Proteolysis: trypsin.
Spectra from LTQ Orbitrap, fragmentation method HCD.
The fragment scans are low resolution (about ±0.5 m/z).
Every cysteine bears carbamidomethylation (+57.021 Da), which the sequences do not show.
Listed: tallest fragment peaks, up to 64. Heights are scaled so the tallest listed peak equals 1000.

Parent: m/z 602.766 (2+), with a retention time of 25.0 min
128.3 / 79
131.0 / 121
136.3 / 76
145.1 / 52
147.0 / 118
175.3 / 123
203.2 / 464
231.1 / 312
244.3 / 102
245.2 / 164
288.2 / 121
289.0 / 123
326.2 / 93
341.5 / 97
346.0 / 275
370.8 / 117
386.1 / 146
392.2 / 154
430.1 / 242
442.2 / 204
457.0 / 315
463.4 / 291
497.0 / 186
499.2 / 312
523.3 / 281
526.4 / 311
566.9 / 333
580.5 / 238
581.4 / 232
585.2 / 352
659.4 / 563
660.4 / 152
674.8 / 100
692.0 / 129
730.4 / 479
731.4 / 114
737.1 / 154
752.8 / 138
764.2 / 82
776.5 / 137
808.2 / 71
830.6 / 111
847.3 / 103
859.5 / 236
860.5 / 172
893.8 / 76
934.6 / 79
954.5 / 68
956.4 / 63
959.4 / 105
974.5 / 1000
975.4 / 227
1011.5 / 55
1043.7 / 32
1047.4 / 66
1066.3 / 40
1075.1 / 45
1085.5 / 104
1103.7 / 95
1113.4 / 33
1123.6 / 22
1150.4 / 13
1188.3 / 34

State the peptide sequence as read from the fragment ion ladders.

The neutral mass is 1203.517 Da for the 2+ precursor at m/z 602.766.

y series (read from the C-terminus; start 19.018, water plus a proton):
y1 175.3: +156.3 = R
y2 288.2: +112.9 = L/I
y4 442.2: +154.0 = a gap that may be G + P (this step gives no order)
y5 499.2: +57.0 = G
y6 659.4: +160.2 = C(+57.02)
y7 730.4: +71.0 = A
y8 859.5: +129.1 = E
y9 974.5: +115.0 = D
y10 1103.7: +129.2 = E
Gap from the last y ion to MH+: 100.8 = T

b ladder as read from the N-terminus, with a proton (1.007) as the base:
b2 231.1: +230.1 = a gap that may be D + D, or E + T, or M + V (this step gives no order)
b3 346.0: +114.9 = D

What the steps support is TEDEACG<154.0>LR; they leave the rest open. L stands for leucine or isoleucine, which have the same mass.

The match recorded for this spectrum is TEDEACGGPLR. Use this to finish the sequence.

Gap 154.0 -> GP (154.074)
The whole peptide comes to 1203.519 Da, against 1203.517 measured.

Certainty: secure
Peaks accounted for: 175.3 y1, 288.2 y2, 442.2 y4, 499.2 y5, 659.4 y6, 730.4 y7, 859.5 y8, 974.5 y9, 1103.7 y10, 231.1 b2, 346.0 b3, 956.4 y9-H2O, 1085.5 y10-H2O, 457.0 b4-H2O, 203.2 a2, 660.4 y6 13C, 731.4 y7 13C, 975.4 y9 13C